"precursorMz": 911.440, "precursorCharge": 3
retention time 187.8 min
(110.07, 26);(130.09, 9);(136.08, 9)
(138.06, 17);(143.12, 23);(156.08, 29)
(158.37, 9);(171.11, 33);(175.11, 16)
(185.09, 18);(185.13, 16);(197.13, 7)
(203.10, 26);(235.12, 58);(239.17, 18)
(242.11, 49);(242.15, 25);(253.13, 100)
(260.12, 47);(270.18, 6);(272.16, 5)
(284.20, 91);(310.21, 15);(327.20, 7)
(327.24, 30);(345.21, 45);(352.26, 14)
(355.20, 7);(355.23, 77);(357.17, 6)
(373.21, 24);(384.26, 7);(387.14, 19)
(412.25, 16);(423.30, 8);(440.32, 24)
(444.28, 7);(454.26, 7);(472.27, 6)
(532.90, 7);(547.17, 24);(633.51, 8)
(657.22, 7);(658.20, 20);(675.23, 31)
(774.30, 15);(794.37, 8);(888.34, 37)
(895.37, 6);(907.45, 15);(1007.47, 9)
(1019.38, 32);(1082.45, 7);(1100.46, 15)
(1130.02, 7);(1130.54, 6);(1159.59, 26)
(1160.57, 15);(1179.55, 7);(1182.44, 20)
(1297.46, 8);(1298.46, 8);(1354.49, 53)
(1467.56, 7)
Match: ELAVQIQ(+0.98)KGLLALGDYMNVQC(+57.02)HAC(+57.02)
Chance of being right: 0.35
Competing matches: ELAVQ(+0.98)IQKGLLALGDYMNVQC(+57.02)HAC(+57.02) (0.30); ELAVQIQKGLLALGDYMNVQC(+57.02)HAC(+57.02) selected as M+1 (0.20)
Protein match: Eukaryotic initiation factor 4A-III (EIF4A3, P38919) | Protein positions: 117-140 | Protein's organism: Homo sapiens
Annotated peaks under the best match: 110.07 [immonium H] | 136.08 [immonium Y] | 242.15 [int ALG] | 284.20 [int LAV] | 355.23 [int GLLA] | 357.17 [int ALGD] | 387.14 [y3+] | 412.25 [int LAVQ] | 547.17 [y4+] | 658.20 [y5-NH3+] | 675.23 [y5+] | 774.30 [y6+] | 888.34 [y7+] | 1019.38 [y8+] | 1182.44 [y9+] | 1297.46 [y10+] | 1298.46 [y10+ 13C] | 1354.49 [y11+] | 1467.56 [y12+]

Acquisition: The sample under study is from Homo sapiens. Precursor fragmentation: HCD.